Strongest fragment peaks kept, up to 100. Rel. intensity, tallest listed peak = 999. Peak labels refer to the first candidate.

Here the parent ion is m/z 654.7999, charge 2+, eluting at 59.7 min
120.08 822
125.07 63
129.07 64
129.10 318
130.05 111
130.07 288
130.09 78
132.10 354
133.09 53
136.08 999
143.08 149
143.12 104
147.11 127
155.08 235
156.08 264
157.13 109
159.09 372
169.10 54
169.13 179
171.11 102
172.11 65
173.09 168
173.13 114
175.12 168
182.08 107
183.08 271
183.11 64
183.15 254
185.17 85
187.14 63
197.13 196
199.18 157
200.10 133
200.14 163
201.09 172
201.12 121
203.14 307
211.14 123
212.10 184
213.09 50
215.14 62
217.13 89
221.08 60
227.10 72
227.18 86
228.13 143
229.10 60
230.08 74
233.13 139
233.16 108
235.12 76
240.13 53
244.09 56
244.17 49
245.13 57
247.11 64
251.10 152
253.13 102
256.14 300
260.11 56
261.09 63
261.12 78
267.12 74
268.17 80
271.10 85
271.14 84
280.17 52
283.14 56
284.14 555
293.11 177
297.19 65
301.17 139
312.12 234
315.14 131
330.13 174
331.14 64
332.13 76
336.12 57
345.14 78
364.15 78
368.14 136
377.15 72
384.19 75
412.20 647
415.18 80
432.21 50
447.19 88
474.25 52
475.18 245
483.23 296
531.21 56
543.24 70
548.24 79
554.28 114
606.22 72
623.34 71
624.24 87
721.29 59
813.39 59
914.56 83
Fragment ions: 132.10 y1 | 203.14 y2 | 201.09 b2 | 330.13 b3 | 624.24 b5 | 721.29 b6 | 183.08 b2-H2O | 312.12 b3-H2O | 475.18 b4-H2O | 606.22 b5-H2O | 173.09 a2 | 271.14 int. QAA | 364.15 int. AEY | 412.20 int. PWQ | 483.23 int. PWQA | 543.24 int. MPWQ | 136.08 immonium Y | 159.09 immonium W
Top hit: EAEYMPWQAAL (firm)
Chemical formula: C60H85N13O18S
Cleavages seen: 6 of 10
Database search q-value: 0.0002
Protein: Aminopeptidase N (Anpep, P97449)
Position in protein: 688-698
Protein's organism: Mus musculus

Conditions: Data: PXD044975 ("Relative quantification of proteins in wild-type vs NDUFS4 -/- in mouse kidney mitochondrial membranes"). Organism: Mus musculus. Recorded for this sample: material: kidney mitochondrial membranes; genotype: wild type; health: healthy; time: age 4-5 weeks. Digested with trypsin. How were the spectra acquired? On Q Exactive HF, using HCD.